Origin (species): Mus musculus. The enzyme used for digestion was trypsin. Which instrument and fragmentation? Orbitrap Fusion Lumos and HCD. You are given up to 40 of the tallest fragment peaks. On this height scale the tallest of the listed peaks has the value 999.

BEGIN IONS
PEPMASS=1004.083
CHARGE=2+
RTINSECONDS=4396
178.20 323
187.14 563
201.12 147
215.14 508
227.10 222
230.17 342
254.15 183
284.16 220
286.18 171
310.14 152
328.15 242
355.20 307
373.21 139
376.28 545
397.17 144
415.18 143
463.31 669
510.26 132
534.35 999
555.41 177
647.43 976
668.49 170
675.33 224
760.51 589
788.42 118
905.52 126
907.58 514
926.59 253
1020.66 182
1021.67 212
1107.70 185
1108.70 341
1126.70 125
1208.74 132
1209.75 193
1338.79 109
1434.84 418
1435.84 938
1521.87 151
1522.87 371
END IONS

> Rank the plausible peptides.
* TLASLSPETSLFIIASK[+229.1629] - 99%

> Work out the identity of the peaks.
534.35 is y3, 647.43 is y4, 463.31 is y2, 760.51 is y5, 187.14 is a2, 376.28 is y1, 907.58 is y6, 215.14 is b2, 1434.84 is y11, 230.17 is intact tag, 355.20 is b4-18, 328.15 is internal PET, 675.33 is internal PETSLF, 227.10 is internal PE, 1021.67 is y7+i, 1209.75 is y9+i, 1107.70 is y8, 1020.66 is y7, 286.18 is b3, 310.14 is internal PET-18, 1521.87 is y12, 201.12 is internal SL, 415.18 is internal SPET, 373.21 is b4, 1208.74 is y9

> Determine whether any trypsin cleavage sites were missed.
There are none.

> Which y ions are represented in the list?
y1, y2, y3, y4, y5, y6, y7, y8, y9, y11 and y12.

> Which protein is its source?
Glucose-6-phosphate isomerase (Gpi, P06745), residues 195 to 211 (not unique: other genes encoding it, 1).